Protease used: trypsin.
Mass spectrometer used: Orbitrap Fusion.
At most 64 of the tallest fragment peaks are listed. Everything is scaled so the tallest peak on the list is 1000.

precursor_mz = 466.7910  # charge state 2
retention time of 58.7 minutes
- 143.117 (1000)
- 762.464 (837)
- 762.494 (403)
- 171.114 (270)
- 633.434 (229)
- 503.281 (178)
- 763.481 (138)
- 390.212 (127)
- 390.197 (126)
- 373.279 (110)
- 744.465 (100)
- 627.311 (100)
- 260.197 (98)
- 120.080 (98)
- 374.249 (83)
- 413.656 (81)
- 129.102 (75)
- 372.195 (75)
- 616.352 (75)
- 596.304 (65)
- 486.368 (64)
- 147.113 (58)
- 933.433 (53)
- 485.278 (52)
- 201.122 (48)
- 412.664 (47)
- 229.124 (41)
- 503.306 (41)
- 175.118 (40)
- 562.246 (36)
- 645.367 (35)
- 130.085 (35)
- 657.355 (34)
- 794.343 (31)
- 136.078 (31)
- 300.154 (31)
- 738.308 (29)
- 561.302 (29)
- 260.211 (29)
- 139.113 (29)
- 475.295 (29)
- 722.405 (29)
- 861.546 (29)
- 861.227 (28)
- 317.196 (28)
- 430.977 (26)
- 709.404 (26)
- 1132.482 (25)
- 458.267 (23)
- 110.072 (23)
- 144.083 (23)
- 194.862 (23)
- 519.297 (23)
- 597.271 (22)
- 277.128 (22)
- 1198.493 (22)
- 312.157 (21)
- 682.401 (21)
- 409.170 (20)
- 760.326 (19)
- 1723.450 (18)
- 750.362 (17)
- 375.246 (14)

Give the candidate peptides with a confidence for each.
AVEFLLIK
Probability correct: 99%

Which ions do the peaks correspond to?
120.080 is imm F; 129.102 is y1-H2O; 130.085 is y1-NH3; 143.117 is a2; 147.113 is y1; 171.114 is b2; 260.197 is y2; 300.154 is b3; 373.279 is y3; 486.368 is y4; 633.434 is y5; 744.465 is y6-H2O; 762.464 is y6; 861.546 is y7

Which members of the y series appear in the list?
y1, y2, y3, y4, y5, y6 and y7.

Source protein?
Dynein axonemal heavy chain 17 (DNAH17, A0A2I3TJ66, Pan troglodytes), residues 733 to 740; the same sequence is also encoded elsewhere (other genes: 1).

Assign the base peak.
The peak at m/z 143.117 is a2: the first 2 residues (AV), charge 1+, minus CO.